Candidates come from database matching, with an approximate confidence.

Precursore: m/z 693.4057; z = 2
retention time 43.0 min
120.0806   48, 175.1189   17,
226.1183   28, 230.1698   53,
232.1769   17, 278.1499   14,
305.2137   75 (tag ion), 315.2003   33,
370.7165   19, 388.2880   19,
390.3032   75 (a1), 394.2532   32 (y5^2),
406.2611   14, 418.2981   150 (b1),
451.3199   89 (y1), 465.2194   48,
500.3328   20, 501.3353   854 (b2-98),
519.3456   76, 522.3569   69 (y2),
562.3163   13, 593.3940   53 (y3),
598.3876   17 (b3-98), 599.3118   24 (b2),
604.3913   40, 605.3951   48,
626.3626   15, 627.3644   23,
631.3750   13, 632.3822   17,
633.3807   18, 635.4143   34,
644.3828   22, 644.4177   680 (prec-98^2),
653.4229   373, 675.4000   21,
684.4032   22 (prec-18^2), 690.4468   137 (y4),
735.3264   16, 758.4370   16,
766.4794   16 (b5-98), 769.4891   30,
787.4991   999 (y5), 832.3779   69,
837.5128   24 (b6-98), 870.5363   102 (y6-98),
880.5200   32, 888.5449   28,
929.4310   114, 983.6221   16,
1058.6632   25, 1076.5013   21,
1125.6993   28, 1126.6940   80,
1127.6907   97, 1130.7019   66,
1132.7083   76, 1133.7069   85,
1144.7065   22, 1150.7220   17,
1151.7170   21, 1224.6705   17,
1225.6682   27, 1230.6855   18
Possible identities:
* [TMTpro]-IT[Phospho]PPAAK[TMTpro] - 0.99
Modifications: a TMTpro tag on the N-terminus, phosphorylation on T2 and a TMTpro tag on K7
Formula: C48[13C]14H107N10[15N]4O18P
Calculated monoisotopic mass: 1384.7976 Da
Error: -0.6 ppm
Protein's organism: Homo sapiens
Precursor neutral mass: 1384.797 Da
Residues whose order the peaks leave open: none

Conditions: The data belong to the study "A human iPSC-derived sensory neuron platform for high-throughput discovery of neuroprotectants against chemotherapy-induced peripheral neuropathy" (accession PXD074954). The biological source of the sample is Homo sapiens. Experimental condition: run type: fraction series; extract: Fe-NTA phosphopeptide enrichment; fraction: 13. The digest was prepared with trypsin. These are HCD spectra acquired on Orbitrap Ascend.